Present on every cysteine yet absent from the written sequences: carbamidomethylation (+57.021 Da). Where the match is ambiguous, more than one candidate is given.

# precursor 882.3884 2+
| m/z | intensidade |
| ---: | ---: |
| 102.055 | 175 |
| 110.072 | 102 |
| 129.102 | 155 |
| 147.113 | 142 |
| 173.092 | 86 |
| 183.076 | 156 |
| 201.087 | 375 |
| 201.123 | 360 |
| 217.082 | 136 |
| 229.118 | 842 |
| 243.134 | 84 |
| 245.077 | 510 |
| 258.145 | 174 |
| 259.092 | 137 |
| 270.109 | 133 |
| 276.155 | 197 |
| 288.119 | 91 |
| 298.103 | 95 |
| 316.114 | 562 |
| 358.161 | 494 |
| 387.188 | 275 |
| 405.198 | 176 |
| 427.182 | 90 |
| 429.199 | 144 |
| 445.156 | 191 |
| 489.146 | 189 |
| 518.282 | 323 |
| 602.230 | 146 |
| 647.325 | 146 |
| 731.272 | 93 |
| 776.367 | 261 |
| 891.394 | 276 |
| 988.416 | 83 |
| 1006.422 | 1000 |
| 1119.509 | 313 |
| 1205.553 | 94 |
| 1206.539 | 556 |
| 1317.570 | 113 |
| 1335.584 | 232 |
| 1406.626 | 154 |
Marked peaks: 147.11 y1 +K; 276.16 y2 +E; 405.20 y3 +E; 518.28 y4 +L; 647.33 y5 +E; 776.37 y6 +E; 891.39 y7 +D; 1006.42 y8 +N[+0.9840]; 1119.51 y9 +L; 1206.54 y10 +S; 1335.58 y11 +E; 1406.63 y12 +A; 229.12 b2 +ID; 358.16 b3 +E; 429.20 b4 +A; 988.42 b9; 129.10 y1-H2O; 258.15 y2-H2O; 387.19 y3-H2O; 1317.57 y11-H2O; 201.12 a2; 173.09 int EA-CO; 183.08 int EA-H2O; 201.09 int EA; 217.08 int ES; 243.13 int EL; 245.08 int DE; 259.09 int EE; 270.11 int AES-H2O; 288.12 int AES; 298.10 int DEA-H2O; 316.11 int DEA; 445.16 int DEAE; 489.15 int N[+0.9840]DEE; 102.06 imm E
What it could be:
- IDEAESLN[+0.9840]DEELEEK - 99%
PTMs: deamidation on N8
Elemental formula: C72H114N16O35
Precursor mass error: -0.6 ppm
Share of listed intensity explained: 95%
Cleavages seen: 13 of 14
From protein: SWI/SNF-related matrix-associated actin-dependent regulator of chromatin subfamily A member 5 (SMARCA5, O60264)
Residues: 820-834
Taxon: Homo sapiens

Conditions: organism=Homo sapiens. Recorded for this sample: material: T lymphocyte nuclei; extract: TiO2 phosphopeptide enrichment; silac mix: resting vs IL-2 stimulated 5 min. Proteolysis was carried out with trypsin. The fragmentation method was HCD.